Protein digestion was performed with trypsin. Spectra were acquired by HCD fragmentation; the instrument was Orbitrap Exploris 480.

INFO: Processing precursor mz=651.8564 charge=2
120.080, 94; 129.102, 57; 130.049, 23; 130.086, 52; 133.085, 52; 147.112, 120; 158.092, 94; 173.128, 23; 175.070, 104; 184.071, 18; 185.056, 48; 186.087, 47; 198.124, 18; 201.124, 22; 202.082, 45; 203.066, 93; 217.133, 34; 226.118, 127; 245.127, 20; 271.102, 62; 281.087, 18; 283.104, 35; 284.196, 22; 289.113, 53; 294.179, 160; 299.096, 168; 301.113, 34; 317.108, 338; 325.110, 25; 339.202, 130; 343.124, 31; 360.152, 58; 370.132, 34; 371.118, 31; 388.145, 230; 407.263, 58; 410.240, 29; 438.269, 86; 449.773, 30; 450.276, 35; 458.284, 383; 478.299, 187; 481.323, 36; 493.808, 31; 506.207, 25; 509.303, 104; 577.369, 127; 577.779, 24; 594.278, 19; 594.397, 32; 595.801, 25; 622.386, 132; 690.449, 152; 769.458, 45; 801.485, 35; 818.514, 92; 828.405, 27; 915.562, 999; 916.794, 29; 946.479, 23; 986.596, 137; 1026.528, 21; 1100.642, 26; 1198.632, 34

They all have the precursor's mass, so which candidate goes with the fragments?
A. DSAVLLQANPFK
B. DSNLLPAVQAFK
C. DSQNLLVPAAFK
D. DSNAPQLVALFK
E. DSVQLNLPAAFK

Choice D (DSNAPQLVALFK). Matched b and y ions by option: 4 for A, 7 for B, 4 for C, 15 for D and 4 for E.

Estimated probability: 0.99
What each peak is:
120.080: immonium F
129.102: y1-H2O
130.086: y1-NH3
147.112: y1
158.092: internal NA-CO
175.070: a2
184.071: internal SN-H2O
185.056: b2-H2O
186.087: internal NA
198.124: internal PQ-CO
202.082: internal SN
203.066: b2
226.118: internal PQ
284.196: internal LVA
289.113: a3
294.179: y2
299.096: b3-H2O
317.108: b3
339.202: internal PQL
360.152: a4
370.132: b4-H2O
371.118: b4-NH3
388.145: b4
407.263: y3
410.240: internal APQL
438.269: internal PQLV
449.773: y8-NH3++
458.284: y8++
478.299: y4
493.808: y9++
509.303: internal PQLVA
577.369: y5
622.386: internal PQLVAL
690.449: y6
801.485: y7-NH3
818.514: y7
915.562: y8
986.596: y9
1100.642: y10